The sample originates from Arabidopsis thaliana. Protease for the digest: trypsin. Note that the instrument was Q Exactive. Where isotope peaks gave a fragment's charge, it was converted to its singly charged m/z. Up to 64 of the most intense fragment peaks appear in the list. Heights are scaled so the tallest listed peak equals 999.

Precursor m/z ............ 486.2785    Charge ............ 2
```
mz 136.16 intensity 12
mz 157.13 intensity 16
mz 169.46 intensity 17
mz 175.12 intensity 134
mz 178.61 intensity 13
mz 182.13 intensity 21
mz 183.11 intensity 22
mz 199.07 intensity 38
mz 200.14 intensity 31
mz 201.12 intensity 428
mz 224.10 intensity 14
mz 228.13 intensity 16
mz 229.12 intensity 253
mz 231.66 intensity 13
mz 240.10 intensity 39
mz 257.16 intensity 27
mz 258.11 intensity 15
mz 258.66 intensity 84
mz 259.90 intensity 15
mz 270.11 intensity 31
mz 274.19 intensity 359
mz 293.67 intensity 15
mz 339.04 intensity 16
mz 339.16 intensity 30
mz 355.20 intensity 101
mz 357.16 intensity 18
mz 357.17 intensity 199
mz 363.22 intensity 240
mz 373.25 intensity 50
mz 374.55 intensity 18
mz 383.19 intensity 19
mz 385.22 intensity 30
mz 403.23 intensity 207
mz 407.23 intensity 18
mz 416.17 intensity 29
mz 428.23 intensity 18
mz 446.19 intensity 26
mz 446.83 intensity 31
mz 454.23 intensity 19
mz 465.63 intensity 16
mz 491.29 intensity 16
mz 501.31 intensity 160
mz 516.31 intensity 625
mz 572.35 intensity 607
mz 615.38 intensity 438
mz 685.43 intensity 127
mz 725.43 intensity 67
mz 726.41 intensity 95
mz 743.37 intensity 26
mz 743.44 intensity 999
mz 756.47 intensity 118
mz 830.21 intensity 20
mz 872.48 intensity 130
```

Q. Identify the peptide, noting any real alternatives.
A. VEQVLEVR (0.99)

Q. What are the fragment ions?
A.
* 175.12 = y1
* 274.19 = y2
* 403.23 = y3
* 516.31 = y4
* 258.66 = y4++
* 615.38 = y5
* 743.44 = y6
* 872.48 = y7
* 229.12 = b2
* 357.17 = b3
* 257.16 = y2-NH3
* 385.22 = y3-H2O
* 725.43 = y6-H2O
* 726.41 = y6-NH3
* 363.22 = y6-H2O++
* 428.23 = y7-NH3++
* 339.16 = b3-H2O
* 201.12 = a2
* 200.14 = int. QV-CO
* 228.13 = int. QV
* 240.10 = int. EQ-H2O
* 258.11 = int. EQ